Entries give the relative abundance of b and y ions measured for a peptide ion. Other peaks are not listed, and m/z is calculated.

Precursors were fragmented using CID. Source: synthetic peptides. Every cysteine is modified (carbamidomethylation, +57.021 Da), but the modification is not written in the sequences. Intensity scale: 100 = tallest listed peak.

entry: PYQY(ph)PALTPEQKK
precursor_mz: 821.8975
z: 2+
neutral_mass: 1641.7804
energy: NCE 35
mz: [261.123, 275.208, 389.182, 403.266, 457.769, 506.295, 532.309, 627.810, 629.362, 632.212, 691.839, 729.264, 730.409, 748.845, 773.371, 800.302, 843.493, 913.386, 914.531, 1011.583, 1014.433, 1240.529, 1254.613, 1368.587, 1382.672, 1496.682]
intensity: [3, 2, 18, 4, 1, 1, 1, 3, 66, 58, 4, 4, 46, 4, 100, 28, 7, 35, 8, 95, 29, 7, 20, 4, 3, 4]
assignment: ["b2", "y2", "b3", "y3", "y8(2+)", "y9(2+)", "y4", "y10(2+)", "y5", "b4", "y11(2+)", "b5", "y6", "b12(2+)", "y12(2+)", "b6", "y7", "b7", "y8", "y9", "b8", "b10", "y10", "b11", "y11", "b12"]

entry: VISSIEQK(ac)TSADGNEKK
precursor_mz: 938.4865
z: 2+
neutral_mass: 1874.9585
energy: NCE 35
mz: [275.208, 300.192, 387.224, 404.250, 464.261, 500.308, 518.293, 558.301, 560.286, 575.315, 593.819, 624.315, 629.350, 651.333, 679.844, 688.836, 690.342, 736.865, 745.378, 757.409, 761.379, 788.894, 832.410, 848.411, 865.434, 888.952, 927.515, 949.458, 1028.562, 1115.594, 1119.564, 1186.631, 1247.623, 1301.658, 1358.680, 1376.665, 1472.723, 1489.749, 1576.781, 1601.765, 1663.813, 1729.860]
intensity: [2, 2, 4, 3, 3, 5, 3, 6, 1, 83, 6, 7, 6, 1, 5, 6, 24, 1, 10, 8, 16, 11, 100, 50, 6, 15, 9, 43, 11, 4, 34, 4, 24, 22, 8, 47, 3, 3, 3, 9, 5, 3]
assignment: ["y2", "b3", "b4", "y3", "b8(2+)", "b5", "y4", "b10(2+)", "y10(2+)", "y5", "b11(2+)", "y11(2+)", "b6", "b12(2+)", "b13(2+)", "y12(2+)", "y6", "b14(2+)", "y13(2+)", "b7", "y7", "y14(2+)", "y15(2+)", "y8", "b16(2+)", "y16(2+)", "b8", "y9", "b9", "b10", "y10", "b11", "y11", "b12", "b13", "y12", "b14", "y13", "y14", "b15", "y15", "b16"]

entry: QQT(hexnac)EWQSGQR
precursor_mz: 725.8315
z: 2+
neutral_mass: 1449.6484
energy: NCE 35
mz: [257.124, 303.178, 360.199, 381.188, 445.709, 447.231, 561.251, 575.290, 597.773, 661.802, 690.294, 761.369, 876.373, 890.411, 1004.432, 1091.464, 1194.539]
intensity: [7, 6, 24, 2, 1, 94, 5, 61, 13, 2, 6, 100, 3, 13, 3, 1, 17]
assignment: ["b2", "y2", "y3", "y6(2+)", "y7(2+)", "y4", "b3", "y5", "y8(2+)", "y9(2+)", "b4", "y6", "b5", "y7", "b6", "b7", "y8"]